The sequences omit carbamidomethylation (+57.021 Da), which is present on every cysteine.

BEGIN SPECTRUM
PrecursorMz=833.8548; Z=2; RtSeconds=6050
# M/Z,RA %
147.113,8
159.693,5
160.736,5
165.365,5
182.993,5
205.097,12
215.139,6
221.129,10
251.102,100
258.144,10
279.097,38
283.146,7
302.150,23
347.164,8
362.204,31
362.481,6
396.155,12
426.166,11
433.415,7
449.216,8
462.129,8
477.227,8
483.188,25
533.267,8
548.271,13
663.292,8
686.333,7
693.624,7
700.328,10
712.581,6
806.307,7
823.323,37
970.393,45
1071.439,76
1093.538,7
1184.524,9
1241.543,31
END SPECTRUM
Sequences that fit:
  DYFGLTFCDADSQK, secure, 99%
Mods: only the fixed ones
Elemental formula: C73H103N17O26S
Theoretical neutral mass: 1665.6981 Da
Bonds covered: 11 of 13
Species: Homo sapiens
Order taken from the database: D1-Y2, S12-Q13
Annotated peaks: 147.113 -> y1 +K, 362.204 -> y3 +SQ, 477.227 -> y4 +D, 548.271 -> y5 +A, 663.292 -> y6 +D, 823.323 -> y7 +C, 970.393 -> y8 +F, 1071.439 -> y9 +T, 1184.524 -> y10 +L, 1241.543 -> y11 +G, 279.097 -> b2 +DY, 426.166 -> b3 +F, 483.188 -> b4 +G, 258.144 -> y2-NH3, 806.307 -> y7-NH3, 251.102 -> a2, 205.097 -> int(FG), 215.139 -> int(LT), 462.129 -> int(CDAD)

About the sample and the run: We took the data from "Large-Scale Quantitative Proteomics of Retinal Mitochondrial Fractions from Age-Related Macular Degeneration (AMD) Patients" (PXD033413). Sample from Homo sapiens. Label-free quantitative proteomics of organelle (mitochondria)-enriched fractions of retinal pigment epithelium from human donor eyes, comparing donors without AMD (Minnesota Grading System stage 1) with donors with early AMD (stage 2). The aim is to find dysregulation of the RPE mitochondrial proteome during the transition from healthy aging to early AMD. The protease here was trypsin. Run on Orbitrap Fusion Lumos.